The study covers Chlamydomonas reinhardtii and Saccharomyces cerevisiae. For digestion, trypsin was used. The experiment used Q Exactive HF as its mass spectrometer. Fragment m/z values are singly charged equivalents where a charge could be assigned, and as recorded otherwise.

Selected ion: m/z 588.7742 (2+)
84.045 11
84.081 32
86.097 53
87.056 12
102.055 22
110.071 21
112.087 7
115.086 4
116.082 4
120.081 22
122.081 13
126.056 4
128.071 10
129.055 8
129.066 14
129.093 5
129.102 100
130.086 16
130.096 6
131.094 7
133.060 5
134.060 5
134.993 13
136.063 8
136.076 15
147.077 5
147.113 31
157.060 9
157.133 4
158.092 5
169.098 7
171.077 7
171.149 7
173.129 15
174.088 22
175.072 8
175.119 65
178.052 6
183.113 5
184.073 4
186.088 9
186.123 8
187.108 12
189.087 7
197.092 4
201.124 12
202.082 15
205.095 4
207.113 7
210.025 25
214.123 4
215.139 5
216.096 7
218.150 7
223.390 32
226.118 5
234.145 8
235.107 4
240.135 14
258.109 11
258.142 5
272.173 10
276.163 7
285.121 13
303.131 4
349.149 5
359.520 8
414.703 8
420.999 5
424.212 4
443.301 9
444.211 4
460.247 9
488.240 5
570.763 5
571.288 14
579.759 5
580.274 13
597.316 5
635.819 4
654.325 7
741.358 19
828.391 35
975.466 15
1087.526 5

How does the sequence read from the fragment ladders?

The precursor at m/z 588.7742 with charge 2+ has a neutral mass of 1175.534 Da.

From a start of water plus a proton (19.018), the y ions read from the C-terminal end:
y1 175.119: +156.101 = R
y2 272.173: +97.054 = P
y4 460.247: +188.074 = tentatively G + M, or S + T, order unknown
y5 597.316: +137.069 = H
y6 654.325: +57.009 = G
y7 741.358: +87.033 = S
y8 828.391: +87.033 = S
y9 975.466: +147.075 = F
Difference between MH+ and the last y ion: 201.08 = tentatively N + S, order unknown

b series, read from the N-terminus, starting from a proton (1.007):
b2 202.082: +201.075 = tentatively N + S, order unknown
b3 349.149: +147.067 = F

What the steps support is [201.075 Da]FSSGH[188.074 Da]PR; they leave the rest open.

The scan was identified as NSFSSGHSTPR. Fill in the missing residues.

201.075: NS, 201.075 by calculation
188.074: ST, 188.080 by calculation
Total: 1175.532 Da calculated, 1175.534 Da from the precursor.

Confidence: confident, 99%
Matched peaks:
87.056: a(1)
110.071: imm. H
112.087: imm. R-NH3
120.081: imm. F
158.092: y(1)-NH3
174.088: a(2)
175.119: y(1)
184.073: b(2)-H2O
202.082: b(2)
272.173: y(2)
349.149: b(3)
414.703: y(8)++
460.247: y(4)
488.240: y(9)++
579.759: precursor-H2O++
580.274: y(5)-NH3
597.316: y(5)
654.325: y(6)
741.358: y(7)
828.391: y(8)
975.466: y(9)